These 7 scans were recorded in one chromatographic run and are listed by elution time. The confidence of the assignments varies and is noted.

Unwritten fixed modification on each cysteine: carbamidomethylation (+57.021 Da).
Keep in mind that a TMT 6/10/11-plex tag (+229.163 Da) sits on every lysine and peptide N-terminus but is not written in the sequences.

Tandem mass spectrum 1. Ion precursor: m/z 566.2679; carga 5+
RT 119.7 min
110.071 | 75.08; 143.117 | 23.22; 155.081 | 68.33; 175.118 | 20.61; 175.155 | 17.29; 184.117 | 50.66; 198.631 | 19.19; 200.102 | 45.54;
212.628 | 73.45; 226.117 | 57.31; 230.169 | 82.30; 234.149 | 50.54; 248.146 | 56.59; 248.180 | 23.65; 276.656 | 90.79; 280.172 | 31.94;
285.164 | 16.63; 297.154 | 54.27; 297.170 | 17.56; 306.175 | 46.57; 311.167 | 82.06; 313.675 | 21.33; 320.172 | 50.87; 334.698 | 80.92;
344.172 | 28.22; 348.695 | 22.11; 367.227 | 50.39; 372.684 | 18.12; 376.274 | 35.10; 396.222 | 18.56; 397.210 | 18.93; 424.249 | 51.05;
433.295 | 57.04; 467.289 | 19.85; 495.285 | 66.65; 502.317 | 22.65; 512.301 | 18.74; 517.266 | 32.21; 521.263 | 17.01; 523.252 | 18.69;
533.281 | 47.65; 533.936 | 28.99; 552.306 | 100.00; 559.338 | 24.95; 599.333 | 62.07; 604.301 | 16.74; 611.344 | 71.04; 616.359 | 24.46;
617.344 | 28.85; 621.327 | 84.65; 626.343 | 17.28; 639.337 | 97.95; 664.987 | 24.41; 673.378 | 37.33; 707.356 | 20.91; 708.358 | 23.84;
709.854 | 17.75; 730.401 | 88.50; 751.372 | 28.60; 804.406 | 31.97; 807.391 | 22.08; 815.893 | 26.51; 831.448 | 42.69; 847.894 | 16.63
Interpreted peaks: 110.071: imm(H) | 155.081: int(PG) | 184.117: b_1(2+) | 200.102: int(GAA) | 212.628: b_2(2+) | 226.117: int(PGA) | 230.169: tag ion | 248.146: b_3(2+) | 276.656: b_4(2+) | 280.172: y_4-H3PO4(2+) | 297.154: int(PGAA) | 311.167: b_5-H2O(2+) | 320.172: b_5(2+) | 367.227: b_1 | 376.274: y_1 | 396.222: int(PGAAV) | 397.210: b_7(2+) | 424.249: b_2 | 433.295: y_2 | 467.289: a_3 | 495.285: b_3 | 502.317: y_3-H3PO4 | 552.306: b_4 | 559.338: y_4-H3PO4 | 611.344: a_5 | 616.359: y_5-H3PO4 | 621.327: b_5-H2O | 639.337: b_5 | 673.378: y_6-H3PO4 | 709.854: y_13-H3PO4(2+) | 730.401: y_7-H3PO4 | 831.448: y_8-H3PO4 | 847.894: y_15-H3PO4(2+)
First choice: HGAGSPGAAVEM[Oxidation]GHQQHTGGGGS[Phospho]GK as its M+1 isotope
Estimated confidence: highly likely
Protein: ABC transporter domain-containing protein (CHLRE_14g618400v5, A0A2K3CXR7)

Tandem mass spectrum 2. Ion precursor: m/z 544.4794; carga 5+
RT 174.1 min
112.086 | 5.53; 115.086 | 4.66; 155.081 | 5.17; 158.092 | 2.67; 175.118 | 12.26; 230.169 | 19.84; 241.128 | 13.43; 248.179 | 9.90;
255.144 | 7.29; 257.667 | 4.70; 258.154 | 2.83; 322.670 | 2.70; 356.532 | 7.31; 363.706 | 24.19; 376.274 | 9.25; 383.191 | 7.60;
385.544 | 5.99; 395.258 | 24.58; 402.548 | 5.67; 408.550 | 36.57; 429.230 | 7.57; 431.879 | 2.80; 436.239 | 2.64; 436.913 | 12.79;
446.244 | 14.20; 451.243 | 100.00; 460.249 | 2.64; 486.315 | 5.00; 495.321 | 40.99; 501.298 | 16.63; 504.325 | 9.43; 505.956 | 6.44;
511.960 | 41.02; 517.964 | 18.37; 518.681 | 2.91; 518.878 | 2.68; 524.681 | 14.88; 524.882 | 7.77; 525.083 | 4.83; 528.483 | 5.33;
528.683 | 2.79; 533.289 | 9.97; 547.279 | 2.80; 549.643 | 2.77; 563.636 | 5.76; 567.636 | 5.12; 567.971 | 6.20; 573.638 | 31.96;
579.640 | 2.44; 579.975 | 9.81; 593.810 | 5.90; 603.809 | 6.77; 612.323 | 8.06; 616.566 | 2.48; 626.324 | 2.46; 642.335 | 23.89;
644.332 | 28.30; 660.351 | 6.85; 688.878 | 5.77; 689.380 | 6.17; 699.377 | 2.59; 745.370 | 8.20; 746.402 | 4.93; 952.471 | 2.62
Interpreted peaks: 112.086: imm(R-NH3) | 158.092: y_1-NH3 | 175.118: y_1 | 230.169: tag ion | 255.144: y_2-NH3 | 257.667: b_2(2+) | 322.670: y_6(2+) | 356.532: b_7(3+) | 363.706: b_4(2+) | 383.191: int(PGID) | 451.243: y_8(2+) | 460.249: y_4 | 524.681: precursor-H3PO4(5+) | 524.882: precursor-H3PO4(5+) 13C | 525.083: precursor-H3PO4(5+) 13C2 | 547.279: y_5 | 593.810: y_11(2+) | 612.323: b_9-H3PO4(2+) | 626.324: y_6-H2O | 642.335: y_12(2+) | 644.332: y_6
First choice: QRPDQGRS[Phospho]SLPGIDTRPSTSPR as its M+1 isotope
Estimated confidence: about even
Also possible: QRPDQGRSS[Phospho]LPGIDTRPSTSPR as its M+1 isotope, about even
Protein: Trichohyalin-plectin-homology domain-containing protein (CHLRE_14g629200v5, A8IUX7)

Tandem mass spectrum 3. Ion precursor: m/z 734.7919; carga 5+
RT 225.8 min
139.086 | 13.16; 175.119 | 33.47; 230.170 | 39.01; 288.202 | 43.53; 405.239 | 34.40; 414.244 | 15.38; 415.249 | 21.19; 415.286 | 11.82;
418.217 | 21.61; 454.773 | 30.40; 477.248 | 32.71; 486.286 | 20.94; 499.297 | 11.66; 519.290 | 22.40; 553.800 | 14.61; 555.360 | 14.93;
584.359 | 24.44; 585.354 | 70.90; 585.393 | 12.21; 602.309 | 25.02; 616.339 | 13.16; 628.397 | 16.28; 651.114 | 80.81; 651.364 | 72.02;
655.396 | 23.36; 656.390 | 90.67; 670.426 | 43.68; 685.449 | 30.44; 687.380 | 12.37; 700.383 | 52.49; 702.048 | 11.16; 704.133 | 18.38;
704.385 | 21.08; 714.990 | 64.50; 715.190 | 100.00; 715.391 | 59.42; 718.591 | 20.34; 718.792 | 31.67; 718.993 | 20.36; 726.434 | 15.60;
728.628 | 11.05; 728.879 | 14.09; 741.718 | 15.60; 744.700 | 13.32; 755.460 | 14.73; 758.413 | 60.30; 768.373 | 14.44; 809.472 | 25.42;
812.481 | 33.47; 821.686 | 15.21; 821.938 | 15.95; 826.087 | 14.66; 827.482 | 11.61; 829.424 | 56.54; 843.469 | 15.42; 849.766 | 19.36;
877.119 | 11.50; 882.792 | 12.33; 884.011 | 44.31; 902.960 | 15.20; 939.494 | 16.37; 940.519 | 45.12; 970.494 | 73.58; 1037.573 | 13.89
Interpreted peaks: 175.119: y_1 | 230.170: tag ion | 288.202: y_2 | 415.249: b_3 | 585.354: b_5 | 585.393: int(GLGK) | 616.339: y_5 | 628.397: a_6 | 656.390: b_6 | 670.426: b_11(2+) | 687.380: y_6 | 714.990: precursor-H3PO4(5+) | 715.190: precursor-H3PO4(5+) 13C | 715.391: precursor-H3PO4(5+) 13C2 | 755.460: b_7 | 758.413: y_7 | 812.481: b_8 | 884.011: b_16(2+) | 902.960: y_19-H3PO4(2+) | 970.494: y_9
First choice: GAGLGAVGLGKPGSAN[Deamidated]GGAGRPGRGS[Phospho]PDAAAQELR as its M+1 isotope
Estimated confidence: about even
Also possible: GAGLGAVGLGKPGSANGGAGRPGRGS[Phospho]PDAAAQELR as its M+2 isotope, less likely
Protein: Uncharacterized protein (CHLRE_04g217914v5, A0A2K3DTF4)

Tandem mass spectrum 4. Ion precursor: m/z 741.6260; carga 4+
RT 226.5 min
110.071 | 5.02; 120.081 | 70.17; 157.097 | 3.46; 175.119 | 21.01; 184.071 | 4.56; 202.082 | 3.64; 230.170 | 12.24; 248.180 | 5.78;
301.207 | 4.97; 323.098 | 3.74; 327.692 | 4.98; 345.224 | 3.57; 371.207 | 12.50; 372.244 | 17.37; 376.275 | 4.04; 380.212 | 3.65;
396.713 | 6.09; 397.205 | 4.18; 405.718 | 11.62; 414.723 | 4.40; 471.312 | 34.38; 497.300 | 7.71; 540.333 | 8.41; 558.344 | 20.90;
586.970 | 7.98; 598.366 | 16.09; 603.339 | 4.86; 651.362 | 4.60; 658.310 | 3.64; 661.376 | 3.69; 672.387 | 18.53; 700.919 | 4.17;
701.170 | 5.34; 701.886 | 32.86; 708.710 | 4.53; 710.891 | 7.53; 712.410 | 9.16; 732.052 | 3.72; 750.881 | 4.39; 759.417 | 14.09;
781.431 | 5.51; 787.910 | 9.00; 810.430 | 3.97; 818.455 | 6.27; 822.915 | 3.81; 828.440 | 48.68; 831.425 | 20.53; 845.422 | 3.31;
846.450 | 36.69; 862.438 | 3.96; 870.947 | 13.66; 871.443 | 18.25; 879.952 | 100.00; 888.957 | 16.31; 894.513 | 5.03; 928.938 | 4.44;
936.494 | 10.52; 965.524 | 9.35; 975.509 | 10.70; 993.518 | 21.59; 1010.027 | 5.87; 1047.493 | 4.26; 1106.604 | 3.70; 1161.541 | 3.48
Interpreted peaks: 110.071: imm(H) | 120.081: imm(F) | 157.097: int(GV) | 175.119: y_1 | 184.071: int(SN-H2O) | 202.082: int(SN) | 230.170: tag ion | 301.207: b_1 | 345.224: y_3 | 372.244: b_2 | 471.312: b_3 | 540.333: b_4-H2O | 558.344: b_4 | 598.366: y_6 | 651.362: y_12-H3PO4(2+) | 672.387: b_5 | 701.886: y_13-H3PO4(2+) | 712.410: y_7 | 750.881: y_13(2+) | 759.417: b_6 | 781.431: y_8-H3PO4 | 787.910: y_15-H3PO4(2+) | 818.455: a_7 | 828.440: b_7-H2O | 831.425: y_16-H3PO4(2+) | 846.450: b_7 | 879.952: y_17-H3PO4(2+) | 894.513: y_9-H3PO4 | 928.938: y_17(2+) | 936.494: y_18-H3PO4(2+) | 965.524: a_8 | 975.509: b_8-H2O | 993.518: b_8 | 1010.027: y_19-H3PO4(2+) | 1106.604: b_9
First choice: AAVSNSSFLPSGDTHNRLS[Phospho]NPGVAVR as its M+1 isotope
Estimated confidence: almost certain
Protein: Guanylate cyclase domain-containing protein (CHLRE_14g624450v5, A0A2K3CYA8)

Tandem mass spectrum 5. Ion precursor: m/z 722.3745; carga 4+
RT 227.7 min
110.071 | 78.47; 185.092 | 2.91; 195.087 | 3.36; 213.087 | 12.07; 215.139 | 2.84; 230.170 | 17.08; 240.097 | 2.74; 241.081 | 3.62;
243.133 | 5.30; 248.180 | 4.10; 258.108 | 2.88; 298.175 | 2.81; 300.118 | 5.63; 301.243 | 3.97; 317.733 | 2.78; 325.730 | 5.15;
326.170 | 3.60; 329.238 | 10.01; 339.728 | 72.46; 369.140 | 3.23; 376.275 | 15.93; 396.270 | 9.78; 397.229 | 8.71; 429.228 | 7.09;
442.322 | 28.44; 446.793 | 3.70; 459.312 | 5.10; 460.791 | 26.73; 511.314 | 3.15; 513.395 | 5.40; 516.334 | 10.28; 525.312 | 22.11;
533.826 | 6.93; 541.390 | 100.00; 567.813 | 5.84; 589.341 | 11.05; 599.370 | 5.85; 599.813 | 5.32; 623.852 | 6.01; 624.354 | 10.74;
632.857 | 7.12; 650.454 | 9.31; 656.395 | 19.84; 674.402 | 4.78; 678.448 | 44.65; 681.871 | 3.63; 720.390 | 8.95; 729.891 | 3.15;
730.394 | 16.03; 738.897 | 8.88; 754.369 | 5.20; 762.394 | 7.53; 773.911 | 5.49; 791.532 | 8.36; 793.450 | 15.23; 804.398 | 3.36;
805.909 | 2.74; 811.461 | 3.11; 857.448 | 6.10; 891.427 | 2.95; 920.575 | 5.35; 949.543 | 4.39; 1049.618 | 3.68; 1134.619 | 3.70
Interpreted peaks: 110.071: imm(H) | 185.092: int(SP) | 195.087: int(HG) | 213.087: int(PD) | 215.139: int(IE-CO) | 230.170: tag ion | 240.097: int(EQ-H2O) | 243.133: int(IE) | 258.108: int(EQ) | 300.118: int(SPD) | 301.243: a_1 | 326.170: int(PDI) | 329.238: b_1 | 339.728: b_4(2+) | 376.275: y_1 | 396.270: b_5(2+) | 429.228: y_6-H3PO4(2+) | 442.322: b_2 | 459.312: y_2-H3PO4 | 460.791: b_6(2+) | 513.395: a_3 | 516.334: y_3-H3PO4 | 525.312: b_7(2+) | 541.390: b_3 | 589.341: b_8(2+) | 599.813: y_10-H3PO4(2+) | 623.852: b_9-H2O(2+) | 624.354: b_9-H2O(2+) 13C | 632.857: b_9(2+) | 650.454: a_4 | 678.448: b_4 | 720.390: y_5-H3PO4 | 729.891: b_11-H2O(2+) | 730.394: b_11-H2O(2+) 13C | 738.897: b_11(2+) | 754.369: y_5-CH4SO | 762.394: y_13-H3PO4(2+) | 791.532: b_5 | 805.909: y_14-H3PO4(2+) | 857.448: y_6-H3PO4 | 891.427: y_6-CH4SO | 920.575: b_6 | 1049.618: b_7
First choice: VLVHIEEQSPDIGQGVHGM[Oxidation]GT[Phospho]K as its M+1 isotope
Estimated confidence: almost certain
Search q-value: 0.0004
Protein: S-adenosylmethionine synthase (METM, A8HYU5)

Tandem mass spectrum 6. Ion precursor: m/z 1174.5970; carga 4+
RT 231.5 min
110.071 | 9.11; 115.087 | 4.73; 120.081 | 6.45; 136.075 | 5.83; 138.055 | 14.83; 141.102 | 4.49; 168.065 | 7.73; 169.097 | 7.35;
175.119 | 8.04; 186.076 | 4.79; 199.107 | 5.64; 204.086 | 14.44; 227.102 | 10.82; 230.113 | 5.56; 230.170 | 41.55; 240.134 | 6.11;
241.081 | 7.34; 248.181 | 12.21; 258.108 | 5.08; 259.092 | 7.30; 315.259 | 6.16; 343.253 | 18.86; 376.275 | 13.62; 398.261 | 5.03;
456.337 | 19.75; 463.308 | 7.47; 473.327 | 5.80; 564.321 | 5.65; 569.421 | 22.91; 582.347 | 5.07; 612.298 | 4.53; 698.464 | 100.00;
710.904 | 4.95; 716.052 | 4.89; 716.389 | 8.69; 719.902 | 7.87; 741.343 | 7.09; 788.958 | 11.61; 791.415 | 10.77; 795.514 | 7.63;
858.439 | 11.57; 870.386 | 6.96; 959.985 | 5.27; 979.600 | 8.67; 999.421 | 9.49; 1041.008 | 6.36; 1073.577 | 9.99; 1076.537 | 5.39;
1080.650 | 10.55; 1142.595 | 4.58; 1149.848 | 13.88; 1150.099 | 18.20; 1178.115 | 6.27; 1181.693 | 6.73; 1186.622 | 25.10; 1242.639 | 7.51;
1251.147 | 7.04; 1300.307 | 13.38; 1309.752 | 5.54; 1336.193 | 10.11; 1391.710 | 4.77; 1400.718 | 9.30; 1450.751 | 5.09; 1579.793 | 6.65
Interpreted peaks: 110.071: imm(H) | 199.107: int(EP-CO) | 227.102: int(EP) | 230.113: int(TQ) | 230.170: tag ion | 241.081: int(EE-H2O) | 258.108: int(QE) | 259.092: int(EE) | 315.259: a_1 | 343.253: b_1 | 376.275: y_1 | 456.337: b_2 | 463.308: y_2 | 564.321: y_7(2+) | 569.421: b_3 | 612.298: int(PPSTTQ) | 698.464: b_4 | 710.904: y_10-H3PO4(2+) | 788.958: y_11-H3PO4(2+) | 795.514: b_5 | 959.985: y_13(2+) | 979.600: b_7 | 1073.577: y_16-H3PO4(2+) | 1080.650: b_8 | 1181.693: b_9 | 1186.622: y_18-H3PO4(2+) | 1251.147: y_19-H3PO4(2+) | 1309.752: b_10 | 1336.193: y_21-H3PO4(2+) | 1400.718: y_22-H3PO4(2+)
First choice: IIIEPPSTTQEEEVEGLEPEPVEEDRPLT[Phospho]REHLESK as its M+2 isotope
Estimated confidence: highly likely
Also possible: IIIEPPSTTQEEEVEGLEPEPVEEDRPLTREHLES[Phospho]K as its M+2 isotope, less likely
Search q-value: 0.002
Protein: Outer dynein arm protein 1 (ODA1, A8JF70)

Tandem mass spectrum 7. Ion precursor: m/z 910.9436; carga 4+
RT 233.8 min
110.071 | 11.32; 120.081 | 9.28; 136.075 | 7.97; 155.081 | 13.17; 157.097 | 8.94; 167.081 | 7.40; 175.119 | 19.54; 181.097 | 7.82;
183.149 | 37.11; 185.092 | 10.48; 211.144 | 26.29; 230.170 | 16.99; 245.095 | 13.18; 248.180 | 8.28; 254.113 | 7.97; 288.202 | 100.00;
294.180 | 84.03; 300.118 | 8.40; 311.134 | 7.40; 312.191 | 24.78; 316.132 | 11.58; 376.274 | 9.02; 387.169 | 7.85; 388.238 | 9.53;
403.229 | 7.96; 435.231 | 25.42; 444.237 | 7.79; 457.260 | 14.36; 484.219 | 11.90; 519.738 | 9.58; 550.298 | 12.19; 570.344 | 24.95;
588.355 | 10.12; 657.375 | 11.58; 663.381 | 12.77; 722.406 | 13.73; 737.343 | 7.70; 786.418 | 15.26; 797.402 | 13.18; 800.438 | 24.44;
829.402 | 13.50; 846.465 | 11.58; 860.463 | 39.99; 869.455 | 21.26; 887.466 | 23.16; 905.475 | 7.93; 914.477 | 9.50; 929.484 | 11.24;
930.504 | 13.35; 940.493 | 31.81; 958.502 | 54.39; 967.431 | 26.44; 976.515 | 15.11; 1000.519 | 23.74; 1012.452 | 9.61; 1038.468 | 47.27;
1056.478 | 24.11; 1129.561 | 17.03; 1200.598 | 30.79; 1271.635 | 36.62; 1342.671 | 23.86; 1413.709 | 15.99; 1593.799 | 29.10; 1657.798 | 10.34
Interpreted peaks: 110.071: imm(H) | 120.081: imm(F) | 155.081: int(GP) | 157.097: int(VG) | 167.081: int(PS-H2O) | 175.119: y_1 | 183.149: int(PL-CO) | 185.092: int(PS) | 211.144: int(PL) | 230.170: tag ion | 245.095: int(PM[Oxidation]) | 288.202: y_2 | 294.180: int(PLT-H2O) | 312.191: int(PLT) | 316.132: int(PM[Oxidation]A) | 387.169: int(PM[Oxidation]AA) | 388.238: b_2 | 403.229: y_3 | 457.260: b_3-H3PO4 | 550.298: y_4 | 570.344: b_4-H3PO4 | 657.375: b_5-H3PO4 | 663.381: y_5 | 737.343: b_5-H2O | 786.418: b_6-H3PO4 | 797.402: y_15-CH4SO(2+) | 800.438: y_6 | 829.402: y_15(2+) | 887.466: b_7-H3PO4 | 929.484: y_7 | 958.502: b_8-H3PO4 | 967.431: b_7-H2O | 1000.519: y_8 | 1038.468: b_8-H2O | 1056.478: b_8 | 1129.561: y_9 | 1200.598: y_10 | 1271.635: y_11 | 1342.671: y_12 | 1413.709: y_13 | 1593.799: y_15-CH4SO | 1657.798: y_15
First choice: SAS[Phospho]LSETAPLTVGPSSTSPM[Oxidation]AAAAEAEHLFDLR as its M+1 isotope
Estimated confidence: about even
Also possible: SASLS[Phospho]ETAPLTVGPSSTSPM[Oxidation]AAAAEAEHLFDLR as its M+1 isotope, about even
Protein: Nuclear gene (Q39605)

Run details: Sample from Chlamydomonas reinhardtii. Sample details: method: TMT 6-plex, Q Exactive Plus. The digest was prepared with trypsin. Frag. method: HCD.